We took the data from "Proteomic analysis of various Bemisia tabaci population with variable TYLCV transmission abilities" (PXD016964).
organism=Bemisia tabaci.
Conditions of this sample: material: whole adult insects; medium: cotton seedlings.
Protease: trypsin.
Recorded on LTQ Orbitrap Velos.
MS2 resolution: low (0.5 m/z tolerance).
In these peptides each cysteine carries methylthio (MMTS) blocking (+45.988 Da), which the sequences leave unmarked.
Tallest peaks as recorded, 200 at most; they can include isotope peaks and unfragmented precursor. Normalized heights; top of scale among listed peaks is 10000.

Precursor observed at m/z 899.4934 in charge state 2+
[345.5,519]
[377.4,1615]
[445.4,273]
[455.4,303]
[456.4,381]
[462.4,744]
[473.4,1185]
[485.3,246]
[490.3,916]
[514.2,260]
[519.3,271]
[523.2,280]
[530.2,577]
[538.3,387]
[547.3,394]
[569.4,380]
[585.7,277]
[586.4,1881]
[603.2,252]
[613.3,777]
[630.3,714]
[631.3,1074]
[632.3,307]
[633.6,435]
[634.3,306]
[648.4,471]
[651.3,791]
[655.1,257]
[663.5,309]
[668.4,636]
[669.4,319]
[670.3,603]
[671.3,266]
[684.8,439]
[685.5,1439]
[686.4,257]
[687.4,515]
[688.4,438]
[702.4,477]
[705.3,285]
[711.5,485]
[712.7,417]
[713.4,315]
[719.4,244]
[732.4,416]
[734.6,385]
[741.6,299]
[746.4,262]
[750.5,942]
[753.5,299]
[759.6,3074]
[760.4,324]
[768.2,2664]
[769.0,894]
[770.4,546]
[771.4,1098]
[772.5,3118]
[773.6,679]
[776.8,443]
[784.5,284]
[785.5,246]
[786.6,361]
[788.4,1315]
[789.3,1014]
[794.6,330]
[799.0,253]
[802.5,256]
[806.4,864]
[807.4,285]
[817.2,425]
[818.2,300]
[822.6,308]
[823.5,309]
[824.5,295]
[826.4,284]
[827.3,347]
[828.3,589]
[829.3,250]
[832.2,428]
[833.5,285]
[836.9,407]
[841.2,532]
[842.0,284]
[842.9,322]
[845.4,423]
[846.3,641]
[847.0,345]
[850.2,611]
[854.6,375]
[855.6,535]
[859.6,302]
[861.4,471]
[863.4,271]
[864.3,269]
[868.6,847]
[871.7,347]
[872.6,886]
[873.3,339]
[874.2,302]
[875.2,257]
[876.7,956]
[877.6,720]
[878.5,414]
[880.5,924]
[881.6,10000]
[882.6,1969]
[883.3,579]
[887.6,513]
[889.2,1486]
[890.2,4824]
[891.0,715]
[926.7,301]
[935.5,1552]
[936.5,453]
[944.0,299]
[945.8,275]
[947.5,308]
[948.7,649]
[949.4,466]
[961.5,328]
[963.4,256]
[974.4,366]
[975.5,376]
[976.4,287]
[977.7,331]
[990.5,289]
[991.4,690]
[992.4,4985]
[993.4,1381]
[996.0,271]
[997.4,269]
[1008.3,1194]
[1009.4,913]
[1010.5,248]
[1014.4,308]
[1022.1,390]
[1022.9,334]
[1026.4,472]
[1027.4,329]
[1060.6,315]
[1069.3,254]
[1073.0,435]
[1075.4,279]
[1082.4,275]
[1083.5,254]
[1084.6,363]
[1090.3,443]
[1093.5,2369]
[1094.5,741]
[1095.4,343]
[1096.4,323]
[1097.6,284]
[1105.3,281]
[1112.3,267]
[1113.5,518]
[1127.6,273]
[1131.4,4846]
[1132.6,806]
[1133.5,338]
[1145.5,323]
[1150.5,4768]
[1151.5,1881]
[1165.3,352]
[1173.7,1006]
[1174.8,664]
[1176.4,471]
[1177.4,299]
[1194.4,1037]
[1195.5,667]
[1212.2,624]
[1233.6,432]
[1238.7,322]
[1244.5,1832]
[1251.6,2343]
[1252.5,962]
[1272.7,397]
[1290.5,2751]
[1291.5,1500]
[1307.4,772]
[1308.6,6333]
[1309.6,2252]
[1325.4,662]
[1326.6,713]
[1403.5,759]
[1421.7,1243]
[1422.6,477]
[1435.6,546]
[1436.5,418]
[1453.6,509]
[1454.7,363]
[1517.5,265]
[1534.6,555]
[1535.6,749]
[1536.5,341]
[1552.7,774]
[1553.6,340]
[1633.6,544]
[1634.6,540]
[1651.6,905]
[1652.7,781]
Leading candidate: VYNLGTGTGYSVLQVVK [near certain, 99%]
Mods: none
Calculated mass: 1796.9672 Da
Precursor error: +2.8 ppm
Bond coverage: 15 of 16
Organism: Bemisia tabaci
Observed mass: 1796.972 Da
Peak labels:
ion	m/z
y4	473.4
y5	586.4
y6	685.5
y7	772.5
y8	935.5
y9	992.4
y10	1093.5
y11	1150.5
y12	1251.6
y13	1308.6
y14	1421.7
y15 2+	768.2
b4	490.3
b7	705.3
b8	806.4
b9	863.4
b10	1026.4
b11	1113.5
b14	1453.6
b15	1552.7
b16	1651.6
y13-H2O	1290.5
y15-H2O 2+	759.6
b5-NH3	530.2
b6-H2O	630.3
b6-NH3	631.3
b8-H2O	788.4
b9-NH3	846.3
b10-H2O	1008.3
b12-H2O	1194.4
b14-H2O	1435.6
parent-H2O 2+	890.2
b6-NH3 isotope	632.3
y6 isotope	686.4
y7 isotope	773.6
b8 isotope	807.4
y8 isotope	936.5
y9 isotope	993.4
b10 isotope	1027.4
y10 isotope	1094.5
y11 isotope	1151.5
y12 isotope	1252.5
y13-H2O isotope	1291.5
y13 isotope	1309.6
y14 isotope	1422.6
b14 isotope	1454.7
b15 isotope	1553.6
b16 isotope	1652.7